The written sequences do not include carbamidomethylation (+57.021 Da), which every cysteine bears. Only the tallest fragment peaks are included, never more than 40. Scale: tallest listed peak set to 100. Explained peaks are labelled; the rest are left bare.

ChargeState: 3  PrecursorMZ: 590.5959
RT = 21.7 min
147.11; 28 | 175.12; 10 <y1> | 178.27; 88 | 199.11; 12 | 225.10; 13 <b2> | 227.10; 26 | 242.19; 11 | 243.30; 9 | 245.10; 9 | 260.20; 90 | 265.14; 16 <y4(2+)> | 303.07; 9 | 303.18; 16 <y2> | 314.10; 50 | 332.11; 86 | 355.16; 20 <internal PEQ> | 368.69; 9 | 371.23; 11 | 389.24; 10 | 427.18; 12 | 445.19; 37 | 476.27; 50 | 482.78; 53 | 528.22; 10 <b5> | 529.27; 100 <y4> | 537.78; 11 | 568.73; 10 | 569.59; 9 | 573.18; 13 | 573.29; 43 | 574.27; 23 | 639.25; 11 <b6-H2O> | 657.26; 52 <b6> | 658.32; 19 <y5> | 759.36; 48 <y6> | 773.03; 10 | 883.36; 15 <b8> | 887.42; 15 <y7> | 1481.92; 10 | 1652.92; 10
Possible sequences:
1) SHATMEPEQTEPEQR 99%
Modifications: none | Chemical formula: C71H112N22O29S | Calculated mass: 1768.7686 Da | Precursor mass error: -1.6 ppm | Bond coverage: 9 of 14 | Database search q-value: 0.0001

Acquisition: The sample: organism: Papio (baboon). Protease: trypsin. Instrument = Orbitrap Fusion Lumos; fragmentation = HCD.